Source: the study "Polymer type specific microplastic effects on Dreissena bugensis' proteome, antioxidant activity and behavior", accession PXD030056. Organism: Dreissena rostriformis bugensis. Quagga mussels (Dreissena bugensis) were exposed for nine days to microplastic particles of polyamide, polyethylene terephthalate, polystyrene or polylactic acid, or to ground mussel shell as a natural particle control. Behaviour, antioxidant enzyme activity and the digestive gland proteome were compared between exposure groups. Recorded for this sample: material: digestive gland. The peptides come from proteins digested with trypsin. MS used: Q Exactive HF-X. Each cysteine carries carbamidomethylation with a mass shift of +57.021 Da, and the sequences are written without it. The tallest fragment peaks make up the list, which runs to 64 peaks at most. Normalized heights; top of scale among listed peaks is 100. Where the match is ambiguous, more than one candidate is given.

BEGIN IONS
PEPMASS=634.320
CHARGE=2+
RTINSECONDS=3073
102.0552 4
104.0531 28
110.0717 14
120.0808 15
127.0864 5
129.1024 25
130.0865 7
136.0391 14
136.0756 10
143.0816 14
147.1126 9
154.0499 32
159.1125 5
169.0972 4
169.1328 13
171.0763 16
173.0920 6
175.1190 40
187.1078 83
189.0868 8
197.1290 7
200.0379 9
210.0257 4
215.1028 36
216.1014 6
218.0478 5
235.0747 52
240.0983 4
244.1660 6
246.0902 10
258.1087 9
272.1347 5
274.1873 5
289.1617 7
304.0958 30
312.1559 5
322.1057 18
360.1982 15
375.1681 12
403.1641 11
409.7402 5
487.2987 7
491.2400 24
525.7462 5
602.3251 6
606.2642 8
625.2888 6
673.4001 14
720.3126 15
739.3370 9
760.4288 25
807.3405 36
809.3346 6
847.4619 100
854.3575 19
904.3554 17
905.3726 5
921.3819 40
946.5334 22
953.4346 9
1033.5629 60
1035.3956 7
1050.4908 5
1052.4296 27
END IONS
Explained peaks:
* 847.4619 = y8
* 1033.5629 = y10
* 235.0747 = b2
* 175.1190 = y1
* 304.0958 = b3-H2O
* 104.0531 = immonium M
* 760.4288 = y7
* 946.5334 = y9
* 322.1057 = b3
* 171.0763 = b2-CH4SO
* 673.4001 = y6
* 403.1641 = b4-H2O
* 258.1087 = b3-CH4SO
* 487.2987 = y4
* 274.1873 = y2
Best match: SM(+15.99)SVSSSVNVVR 0.99
PTMs: oxidation on M2; Calculated mass: 1266.6238 Da; Backbone bonds with an ion: 8 of 11; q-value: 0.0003; Measured neutral mass: 1266.625 Da; Order not shown by the fragments: S1-M2, S7-V8, N9-V10